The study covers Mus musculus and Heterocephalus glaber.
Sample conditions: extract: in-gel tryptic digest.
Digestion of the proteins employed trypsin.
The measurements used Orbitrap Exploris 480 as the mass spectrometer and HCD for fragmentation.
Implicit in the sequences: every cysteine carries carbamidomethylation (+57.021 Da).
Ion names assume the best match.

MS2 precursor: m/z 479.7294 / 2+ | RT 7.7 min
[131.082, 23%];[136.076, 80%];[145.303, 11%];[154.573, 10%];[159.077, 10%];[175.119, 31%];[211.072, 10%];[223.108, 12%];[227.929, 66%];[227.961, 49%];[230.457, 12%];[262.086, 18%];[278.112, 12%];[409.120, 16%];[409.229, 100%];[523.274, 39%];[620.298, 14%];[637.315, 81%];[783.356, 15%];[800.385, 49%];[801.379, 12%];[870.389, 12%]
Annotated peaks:
mz,ion
175.119,y1 +R
409.229,y3 +PH
523.274,y4 +N
637.315,y5 +N
800.385,y6 +Y
159.077,b2 +AS
620.298,y5-NH3
783.356,y6-NH3
870.389,y7-NH3
131.082,a2
278.112,int. YN
136.076,immonium Y
Best candidate: ASYNNPHR
Match probability: 0.99
Modified residues: none
Monoisotopic mass: 957.4417 Da
Intensity explained: 68%
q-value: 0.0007
Measured neutral mass: 957.444 Da
Residues the ladder does not order: A1-S2, P6-H7